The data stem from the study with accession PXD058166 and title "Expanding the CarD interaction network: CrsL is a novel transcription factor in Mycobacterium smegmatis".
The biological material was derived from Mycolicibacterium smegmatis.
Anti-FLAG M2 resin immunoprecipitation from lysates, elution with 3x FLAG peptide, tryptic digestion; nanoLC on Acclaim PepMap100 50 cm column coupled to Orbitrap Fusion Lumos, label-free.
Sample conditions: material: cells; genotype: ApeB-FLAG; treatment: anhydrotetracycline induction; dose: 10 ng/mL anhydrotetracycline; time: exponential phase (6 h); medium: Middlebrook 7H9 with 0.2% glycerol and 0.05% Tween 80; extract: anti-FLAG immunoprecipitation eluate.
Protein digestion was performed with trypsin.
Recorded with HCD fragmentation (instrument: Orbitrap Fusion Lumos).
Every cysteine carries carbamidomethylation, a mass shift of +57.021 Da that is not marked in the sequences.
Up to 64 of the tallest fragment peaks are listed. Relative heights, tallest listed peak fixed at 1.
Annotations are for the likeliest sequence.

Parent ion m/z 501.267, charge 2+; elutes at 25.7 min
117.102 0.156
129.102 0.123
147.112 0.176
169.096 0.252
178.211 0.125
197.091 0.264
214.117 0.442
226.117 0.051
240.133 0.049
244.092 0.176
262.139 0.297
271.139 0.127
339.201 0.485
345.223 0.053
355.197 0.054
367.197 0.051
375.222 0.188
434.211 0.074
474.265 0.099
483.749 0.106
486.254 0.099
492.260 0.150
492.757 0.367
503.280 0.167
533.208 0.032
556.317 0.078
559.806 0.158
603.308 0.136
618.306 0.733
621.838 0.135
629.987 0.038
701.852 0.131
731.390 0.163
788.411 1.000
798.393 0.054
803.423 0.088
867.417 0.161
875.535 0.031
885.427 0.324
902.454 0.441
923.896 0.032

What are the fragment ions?
788.411 = y7, 618.306 = y5, 214.117 = b2, 902.454 = y8, 885.427 = y8-NH3, 262.139 = y2, 197.091 = b2-NH3, 375.222 = y3, 147.112 = y1, 244.092 = internal DQ, 503.280 = y4, 731.390 = y6, 492.260 = parent-H2O 2+, 271.139 = b3, 129.102 = y1-H2O, 486.254 = y4-NH3, 367.197 = b4-NH3

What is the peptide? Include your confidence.
* VNGLDQLDK: 0.99

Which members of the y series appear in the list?
y1, y2, y3, y4, y5, y6, y7 and y8.

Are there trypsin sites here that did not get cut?
No.

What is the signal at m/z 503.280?
The ion y4 gives the peak at m/z 503.280; it corresponds to the last 4 residues (QLDK), charge 1+.

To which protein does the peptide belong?
UvrABC system protein A (uvrA, A0QYW4), residues 686 to 694.